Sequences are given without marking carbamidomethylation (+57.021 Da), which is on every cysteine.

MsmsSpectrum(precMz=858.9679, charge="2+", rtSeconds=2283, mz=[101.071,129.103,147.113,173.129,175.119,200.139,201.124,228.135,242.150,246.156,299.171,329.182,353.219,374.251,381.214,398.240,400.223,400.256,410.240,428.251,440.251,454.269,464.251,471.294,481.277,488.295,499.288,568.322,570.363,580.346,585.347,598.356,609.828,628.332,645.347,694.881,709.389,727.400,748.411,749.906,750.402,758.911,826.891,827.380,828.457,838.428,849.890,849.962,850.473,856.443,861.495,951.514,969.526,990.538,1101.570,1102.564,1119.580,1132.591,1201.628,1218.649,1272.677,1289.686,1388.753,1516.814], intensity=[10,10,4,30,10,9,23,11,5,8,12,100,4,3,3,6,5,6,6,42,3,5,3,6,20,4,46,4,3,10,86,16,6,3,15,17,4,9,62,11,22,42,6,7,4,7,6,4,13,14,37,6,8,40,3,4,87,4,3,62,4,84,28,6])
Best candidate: SIQVAVEELYPNKAR
Chance of being right: 99%
Alternatives: none found
PTMs: none; Precursor mass error: +0.4 ppm; Matched intensity: 93%; Cleavages seen: 13 of 14; Measured neutral mass: 1715.921 Da; Stretches of unproven order: S1-I2
Matched peaks:
101.071,imm Q
173.129,a2
175.119,y1
200.139,int KA
201.124,b2
228.135,int QV
242.150,int IQ
246.156,y2
299.171,int QVA
329.182,b3
374.251,y3
398.240,int QVAV
400.256,a4
410.240,b4-H2O
428.251,b4
471.294,a5
481.277,b5-H2O
488.295,y4
499.288,b5
568.322,y5-NH3
570.363,a6
580.346,b6-H2O
585.347,y5
598.356,b6
609.828,y10 2+
645.347,y11 2+
694.881,y12 2+
709.389,b7-H2O
727.400,b7
748.411,y6
749.906,y13-H2O 2+
750.402,y13-NH3 2+
758.911,y13 2+
838.428,b8-H2O
849.962,p-H2O 2+
856.443,b8
861.495,y7
951.514,b9-H2O
969.526,b9
990.538,y8
1101.570,y9-H2O
1102.564,y9-NH3
1119.580,y9
1132.591,b10
1201.628,y10-NH3
1218.649,y10
1289.686,y11
1388.753,y12
1516.814,y13

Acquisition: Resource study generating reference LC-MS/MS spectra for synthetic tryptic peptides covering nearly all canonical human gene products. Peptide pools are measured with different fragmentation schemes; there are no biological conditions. Experimental condition: run type: standard. Fragmentation by HCD. Origin: chemical peptide synthesis.